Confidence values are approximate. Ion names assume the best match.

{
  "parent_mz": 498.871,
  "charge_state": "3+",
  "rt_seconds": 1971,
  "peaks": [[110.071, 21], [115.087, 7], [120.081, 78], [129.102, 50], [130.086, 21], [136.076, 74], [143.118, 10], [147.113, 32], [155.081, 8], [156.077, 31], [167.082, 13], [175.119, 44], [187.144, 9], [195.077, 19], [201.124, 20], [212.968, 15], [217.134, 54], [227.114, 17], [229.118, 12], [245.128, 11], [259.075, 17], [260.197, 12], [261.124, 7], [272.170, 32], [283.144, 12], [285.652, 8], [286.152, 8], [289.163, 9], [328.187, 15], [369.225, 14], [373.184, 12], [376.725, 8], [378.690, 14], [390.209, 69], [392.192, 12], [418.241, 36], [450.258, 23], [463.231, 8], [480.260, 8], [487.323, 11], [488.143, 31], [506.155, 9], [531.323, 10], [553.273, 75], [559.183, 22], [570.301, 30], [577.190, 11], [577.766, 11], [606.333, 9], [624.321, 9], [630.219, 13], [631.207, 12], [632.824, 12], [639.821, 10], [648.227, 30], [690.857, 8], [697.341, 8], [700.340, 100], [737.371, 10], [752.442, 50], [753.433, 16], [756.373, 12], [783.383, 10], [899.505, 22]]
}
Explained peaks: y(5) = 700.340, imm F = 120.081, y(4) = 553.273, imm Y = 136.076, y(3) = 390.209, y(1) = 175.119, b(4)-H2O = 488.143, b(6) = 648.227, b(5)-H2O = 559.183, b(2)-H2O = 259.075, b(6)-H2O = 630.219, b(6)-NH3 = 631.207, y(3)-NH3 = 373.184, b(5) = 577.190, y(2) = 289.163, b(4) = 506.155
Possible peptides:
- EM[+15.9949]NDAAM[+15.9949]FYTNR: 99%
PTMs: oxidation on M2 and oxidation on M7; Elemental formula: C61H91N17O23S2; Intensity explained: 43%; Bonds covered: 8 of 11; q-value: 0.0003; Protein: Adenylyl cyclase-associated protein 1 (CAP1, Q3SYV4); Organism: Bos taurus

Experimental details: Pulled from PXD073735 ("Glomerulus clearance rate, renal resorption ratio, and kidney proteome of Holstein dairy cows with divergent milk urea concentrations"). The material is from Bos taurus. For digestion, trypsin was used. What were the spectra measured on? Q Exactive HF.